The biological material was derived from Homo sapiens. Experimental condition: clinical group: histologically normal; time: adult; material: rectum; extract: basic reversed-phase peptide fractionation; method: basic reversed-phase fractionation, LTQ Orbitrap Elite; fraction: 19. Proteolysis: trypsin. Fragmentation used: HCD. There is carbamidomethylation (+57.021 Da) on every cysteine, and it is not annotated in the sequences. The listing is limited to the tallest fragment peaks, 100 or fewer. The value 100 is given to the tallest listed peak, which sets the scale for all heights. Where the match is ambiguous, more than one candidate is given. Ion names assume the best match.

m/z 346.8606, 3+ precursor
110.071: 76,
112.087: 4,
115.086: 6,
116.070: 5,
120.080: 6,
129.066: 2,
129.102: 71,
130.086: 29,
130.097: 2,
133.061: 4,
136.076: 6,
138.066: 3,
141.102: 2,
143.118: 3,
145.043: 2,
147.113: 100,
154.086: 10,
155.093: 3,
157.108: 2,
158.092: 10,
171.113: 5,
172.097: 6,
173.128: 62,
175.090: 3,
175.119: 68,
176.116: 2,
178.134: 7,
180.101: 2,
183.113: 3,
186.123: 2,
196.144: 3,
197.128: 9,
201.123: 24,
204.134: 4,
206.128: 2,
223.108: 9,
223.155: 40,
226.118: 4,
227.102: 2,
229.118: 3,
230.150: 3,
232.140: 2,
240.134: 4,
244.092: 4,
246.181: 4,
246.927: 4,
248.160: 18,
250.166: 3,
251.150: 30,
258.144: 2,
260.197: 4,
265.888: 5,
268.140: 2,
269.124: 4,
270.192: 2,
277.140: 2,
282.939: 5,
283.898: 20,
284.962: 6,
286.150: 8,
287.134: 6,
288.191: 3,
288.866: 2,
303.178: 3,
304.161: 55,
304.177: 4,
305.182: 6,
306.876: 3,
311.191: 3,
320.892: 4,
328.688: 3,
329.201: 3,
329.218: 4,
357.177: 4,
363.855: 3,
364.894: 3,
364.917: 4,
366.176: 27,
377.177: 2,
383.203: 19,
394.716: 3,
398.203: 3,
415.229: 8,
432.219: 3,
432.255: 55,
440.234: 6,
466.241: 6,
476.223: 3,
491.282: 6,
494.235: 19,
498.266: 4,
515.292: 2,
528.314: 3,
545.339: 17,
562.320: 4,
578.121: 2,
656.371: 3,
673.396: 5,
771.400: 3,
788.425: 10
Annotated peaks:
  175.119 y1
  304.161 y2
  432.255 y3
  545.339 y4
  673.396 y5
  788.425 y6
  394.716 y6^2+
  251.150 b2
  366.176 b3
  494.235 b4
  157.108 y1-18
  158.092 y1-17
  286.150 y2-18
  287.134 y2-17
  415.229 y3-17
  528.314 y4-17
  656.371 y5-17
  328.688 y5-17^2+
  771.400 y6-17
  476.223 b4-18
  223.155 a2
  466.241 a4
  201.123 internal ID-28
  229.118 internal ID
  230.150 internal KE-28
  240.134 internal KE-18
  244.092 internal DQ
  258.144 internal KE
  357.177 internal IDQ
  110.071 H immonium
  112.087 R-17 immonium
Proposed peptide: HIDQLKER
Match probability: 0.99
Modified residues: none
Calculated monoisotopic mass: 1037.5618 Da
Mass error: -1.8 ppm
Organism: Homo sapiens
Measured neutral mass: 1037.560 Da